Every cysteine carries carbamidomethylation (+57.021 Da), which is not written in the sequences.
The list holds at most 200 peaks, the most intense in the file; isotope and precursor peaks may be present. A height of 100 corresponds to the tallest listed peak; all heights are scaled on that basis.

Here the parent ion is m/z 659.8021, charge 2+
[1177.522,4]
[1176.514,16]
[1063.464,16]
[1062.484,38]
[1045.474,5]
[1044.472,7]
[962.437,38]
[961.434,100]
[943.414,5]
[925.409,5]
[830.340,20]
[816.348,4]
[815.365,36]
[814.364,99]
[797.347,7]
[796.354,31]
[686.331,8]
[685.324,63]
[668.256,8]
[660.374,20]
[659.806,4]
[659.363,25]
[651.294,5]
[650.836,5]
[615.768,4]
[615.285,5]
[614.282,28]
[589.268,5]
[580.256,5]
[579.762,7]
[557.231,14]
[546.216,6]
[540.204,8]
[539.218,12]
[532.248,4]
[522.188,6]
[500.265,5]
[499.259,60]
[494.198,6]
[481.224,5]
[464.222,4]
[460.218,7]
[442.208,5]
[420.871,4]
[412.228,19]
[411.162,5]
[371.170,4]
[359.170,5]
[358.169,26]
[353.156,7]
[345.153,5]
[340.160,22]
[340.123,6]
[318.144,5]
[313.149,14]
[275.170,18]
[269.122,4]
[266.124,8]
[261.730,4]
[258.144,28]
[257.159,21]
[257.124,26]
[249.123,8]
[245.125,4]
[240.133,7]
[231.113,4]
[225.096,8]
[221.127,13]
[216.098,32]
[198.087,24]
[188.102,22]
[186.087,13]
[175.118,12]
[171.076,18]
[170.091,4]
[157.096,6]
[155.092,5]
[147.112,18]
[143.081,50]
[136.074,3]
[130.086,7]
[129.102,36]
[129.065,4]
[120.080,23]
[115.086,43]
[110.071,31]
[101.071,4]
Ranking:
* AANTFEADSHQK | high
Formula: C55H83N17O21 | Theoretical neutral mass: 1317.5949 Da | Mass error: -4.0 ppm | Bond coverage: 10 of 11 | From protein: Dolichyl-diphosphooligosaccharide--protein glycosyltransferase subunit 2 (MEDL_56107, A0A8S3UP20) | Protein positions: 403-414 | Organism: Mytilus edulis | Order not shown by the fragments: none
Assigned peaks:
* 101.07 = immonium Q
* 110.07 = immonium H
* 115.09 = a2
* 120.08 = immonium F
* 129.10 = y1-H2O
* 130.09 = y1-NH3
* 143.08 = b2
* 147.11 = y1
* 186.09 = internal AN
* 188.10 = internal NT-CO
* 198.09 = internal NT-H2O
* 216.10 = internal NT
* 221.13 = internal TF-CO
* 225.10 = internal SH
* 231.11 = internal TF-H2O
* 249.12 = internal TF
* 257.12 = b3
* 257.16 = y2-H2O
* 258.14 = y2-NH3
* 266.12 = internal HQ
* 275.17 = y2
* 340.12 = internal DSH
* 340.16 = b4-H2O
* 353.16 = internal SHQ
* 358.17 = b4
* 359.17 = b4 13C
* 411.16 = internal ADSH
* 412.23 = y3
* 481.22 = y8 2+
* 499.26 = y4
* 500.27 = y4 13C
* 579.76 = y10-H2O 2+
* 580.26 = y10-NH3 2+
* 614.28 = y5
* 615.29 = y5 13C
* 615.77 = y11-NH3 2+
* 651.29 = p-NH3 2+
* 659.81 = p 2+
* 685.32 = y6
* 686.33 = y6 13C
* 796.35 = y7-H2O
* 797.35 = y7-NH3
* 814.36 = y7
* 815.37 = y7 13C
* 943.41 = y8-H2O
* 961.43 = y8
* 962.44 = y8 13C
* 1044.47 = y9-H2O
* 1045.47 = y9-H2O 13C
* 1062.48 = y9
* 1176.51 = y10
* 1177.52 = y10 13C

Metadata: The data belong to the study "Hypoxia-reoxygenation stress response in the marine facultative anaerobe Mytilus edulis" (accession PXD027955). Source organism: Mytilus edulis. Sample details: material: digestive gland mitochondria; extract: phosphoprotein enrichment; treatment: normoxic control. The protein sample was treated with trypsin for digestion. Instrument used: Q Exactive.